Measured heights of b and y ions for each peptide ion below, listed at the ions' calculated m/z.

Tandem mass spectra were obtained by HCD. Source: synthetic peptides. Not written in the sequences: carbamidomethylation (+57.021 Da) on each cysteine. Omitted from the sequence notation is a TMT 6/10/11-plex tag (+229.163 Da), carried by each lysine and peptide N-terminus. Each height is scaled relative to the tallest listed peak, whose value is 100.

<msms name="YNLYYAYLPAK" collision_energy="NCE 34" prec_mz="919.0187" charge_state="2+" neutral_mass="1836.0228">
<mz>544.3656 783.4238 1180.5876 620.3605 1017.5243 1293.6716 376.2757 507.2765 657.4497 946.4872 891.5501 1054.6134 820.5130 393.2336 1217.6768 447.3128 1444.8037 1330.7609 1461.7616</mz>
<i>100.0 30.0 30.0 29.0 29.0 27.0 26.0 23.0 23.0 23.0 19.0 17.0 16.0 15.0 10.0 4.0 4.0 3.0 2.0</i>
<label>"y3" "b4" "b7" "b3" "b6" "b8" "y1" "b2" "y4" "b5" "y6" "y7" "y5" "b1" "y8" "y2" "y10" "y9" "b10"</label>
</msms>

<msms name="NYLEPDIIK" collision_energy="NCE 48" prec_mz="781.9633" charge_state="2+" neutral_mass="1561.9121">
<mz>344.2131 507.2765 376.2757 620.3605 489.3598 749.4031 602.4438 814.5236 961.4828 717.4708</mz>
<i>100.0 57.0 35.0 18.0 14.0 11.0 9.0 6.0 4.0 2.0</i>
<label>"b1" "b2" "y1" "b3" "y2" "b4" "y3" "y5" "b6" "y4"</label>
</msms>

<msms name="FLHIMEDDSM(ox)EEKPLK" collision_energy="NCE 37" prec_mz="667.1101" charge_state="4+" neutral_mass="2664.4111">
<mz>627.3816 314.1944 490.3227 376.2757 586.4125 370.7365 472.3389 601.3815 963.4836 377.2386 897.9634 536.8602 615.8049 718.4152 833.4421 740.4656 775.9286 500.7780 558.2915 436.2567 659.3210 674.8992 293.7099 479.2792 642.6582</mz>
<i>100.0 89.0 78.0 51.0 50.0 29.0 19.0 16.0 16.0 15.0 15.0 14.0 12.0 12.0 12.0 11.0 11.0 10.0 9.0 8.0 5.0 4.0 2.0 2.0 2.0</i>
<label>"b3" "b3^2+" "b2" "y1" "y3" "b4^2+" "y4^2+" "y6^2+" "y12^2+" "b1" "y11^2+" "y5^2+" "b8^2+" "y8^2+" "y10^2+" "b4" "y9^2+" "b6^2+" "b7^2+" "b5^2+" "b9^2+" "y7^2+" "y3^2+" "y8^3+" "y12^3+"</label>
</msms>

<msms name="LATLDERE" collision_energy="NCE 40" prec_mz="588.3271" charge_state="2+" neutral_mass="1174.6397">
<mz>433.2041 743.4501 304.1616 343.2543 515.3391 414.2914 148.0604 628.4232 833.4000 872.4927 514.8005 762.3629</mz>
<i>100.0 67.0 65.0 35.0 28.0 21.0 16.0 12.0 10.0 8.0 4.0 3.0</i>
<label>"y3" "b5" "y2" "b1" "b3" "b2" "y1" "b4" "y7" "b6" "b7^2+" "y6"</label>
</msms>

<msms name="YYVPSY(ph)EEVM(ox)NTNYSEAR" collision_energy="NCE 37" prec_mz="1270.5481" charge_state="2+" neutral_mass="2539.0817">
<mz>246.1561 556.2969 175.1190 655.3653 393.2336 739.3369 625.2940 462.2307 954.4276 840.3846 375.1987 1340.5649 1211.5223 1439.6333 1885.7310 1200.5314 1101.4629 1082.4797 839.4501</mz>
<i>100.0 100.0 73.0 63.0 59.0 53.0 42.0 40.0 38.0 33.0 26.0 24.0 17.0 15.0 13.0 8.0 7.0 5.0 2.0</i>
<label>"y2" "b2" "y1" "b3" "b1" "y6" "y5" "y4" "y8" "y7" "y3" "b8" "b7" "b9" "y15" "y10" "y9" "b6" "b5"</label>
</msms>

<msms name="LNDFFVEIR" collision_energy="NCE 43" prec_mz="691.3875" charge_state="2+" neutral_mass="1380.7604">
<mz>288.2030 572.3242 175.1190 719.3926 810.4509 866.4610 343.2543 1094.5720 457.2972 965.5294 1039.5208 417.2456 663.3824 516.3140 925.4778</mz>
<i>100.0 92.0 69.0 52.0 51.0 48.0 19.0 14.0 13.0 12.0 11.0 7.0 6.0 5.0 5.0</i>
<label>"y2" "b3" "y1" "b4" "y6" "b5" "b1" "b7" "b2" "b6" "y8" "y3" "y5" "y4" "y7"</label>
</msms>